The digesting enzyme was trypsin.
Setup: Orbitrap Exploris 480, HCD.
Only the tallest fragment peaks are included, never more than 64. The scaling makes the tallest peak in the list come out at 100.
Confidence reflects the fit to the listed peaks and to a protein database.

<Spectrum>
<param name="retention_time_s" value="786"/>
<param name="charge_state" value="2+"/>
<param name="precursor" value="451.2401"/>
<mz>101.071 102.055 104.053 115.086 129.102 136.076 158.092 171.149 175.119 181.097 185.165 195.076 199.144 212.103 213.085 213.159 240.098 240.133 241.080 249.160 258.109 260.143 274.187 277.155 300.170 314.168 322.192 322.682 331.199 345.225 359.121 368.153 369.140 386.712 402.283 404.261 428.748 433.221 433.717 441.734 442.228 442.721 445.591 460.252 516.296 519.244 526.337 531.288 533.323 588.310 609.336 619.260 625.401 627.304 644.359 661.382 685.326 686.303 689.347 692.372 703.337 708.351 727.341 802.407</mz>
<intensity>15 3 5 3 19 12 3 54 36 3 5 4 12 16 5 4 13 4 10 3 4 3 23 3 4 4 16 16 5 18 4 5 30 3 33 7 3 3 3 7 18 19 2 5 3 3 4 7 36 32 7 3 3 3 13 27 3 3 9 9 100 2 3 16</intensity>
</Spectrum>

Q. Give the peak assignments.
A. y1 = 175.119, y3 = 345.225, y4 = 460.252, y5 = 531.288, y6 = 588.310, y7 = 703.337, y8 = 802.407, b2 = 199.144, b3 = 314.168, b5 = 442.228, y1-NH3 = 158.092, y7-H2O = 685.326, a2 = 171.149, DGAD internal = 359.121

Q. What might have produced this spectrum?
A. VVDGADIGR
Confidence: 99%

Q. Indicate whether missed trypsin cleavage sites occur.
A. No site was missed.

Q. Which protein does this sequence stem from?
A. Dihydrolipoamide acetyltransferase component of pyruvate dehydrogenase complex (Amuc_0885, B2UQI3), residues 401 to 409.